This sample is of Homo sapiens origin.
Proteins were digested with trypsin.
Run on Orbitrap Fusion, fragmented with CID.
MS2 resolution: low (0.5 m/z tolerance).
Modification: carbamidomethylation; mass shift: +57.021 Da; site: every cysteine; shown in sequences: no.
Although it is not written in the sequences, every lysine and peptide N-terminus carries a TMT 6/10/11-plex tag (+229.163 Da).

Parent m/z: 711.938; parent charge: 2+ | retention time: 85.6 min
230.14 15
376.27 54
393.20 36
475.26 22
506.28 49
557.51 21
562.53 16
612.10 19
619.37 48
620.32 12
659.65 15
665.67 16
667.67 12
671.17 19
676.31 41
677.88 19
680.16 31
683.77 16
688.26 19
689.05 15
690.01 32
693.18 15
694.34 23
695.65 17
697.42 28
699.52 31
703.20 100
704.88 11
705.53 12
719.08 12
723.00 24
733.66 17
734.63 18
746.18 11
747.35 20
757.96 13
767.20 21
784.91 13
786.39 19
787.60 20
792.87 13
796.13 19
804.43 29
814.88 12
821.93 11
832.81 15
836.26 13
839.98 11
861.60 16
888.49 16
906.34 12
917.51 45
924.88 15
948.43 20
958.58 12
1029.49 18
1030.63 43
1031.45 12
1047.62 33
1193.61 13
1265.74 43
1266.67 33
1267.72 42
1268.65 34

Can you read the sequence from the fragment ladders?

With m/z 711.938 and charge 2+, the precursor has a neutral mass of 1421.861 Da.

y-ion series, C-terminus onward, starting at 19.018 (water plus a proton):
y1 376.27: +357.25 = K(+229.16)
y2 475.26: +98.99 = V
y4 676.31: +201.05 = a mass that would fit N + S
y5 804.43: +128.12 = Q
y6 917.51: +113.08 = L/I
y7 1030.63: +113.12 = L/I
Between the last y ion and the whole peptide (MH+): 392.24 = Y with the terminal +229.16

b ladder (N-terminus first), start = proton (1.007):
b1 393.20: +392.19 = Y with the terminal +229.16
b2 506.28: +113.08 = L/I
b3 619.37: +113.09 = L/I
b4 747.35: +127.98 = Q
b5 861.60: +114.25 = N
b6 948.43: +86.83 = S
b7 1047.62: +99.19 = V
Beyond the last b ion, up to the whole peptide (MH+, less water): 357.24 = K(+229.16)

Peptide: YLLQNSVK | calculated mass: 1421.865 Da. The steps do not tell L from I, so the letters chosen there are not shown by the ladders.

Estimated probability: 99%
Assignments: 376.27 (y1) | 393.20 (b1) | 475.26 (y2) | 506.28 (b2) | 619.37 (b3) | 620.32 (b3 isotope) | 676.31 (y4) | 703.20 (precursor-18^2+) | 747.35 (b4) | 786.39 (y5-18) | 804.43 (y5) | 861.60 (b5) | 917.51 (y6) | 948.43 (b6) | 1029.49 (b7-18) | 1030.63 (y7) | 1031.45 (y7 isotope) | 1047.62 (b7)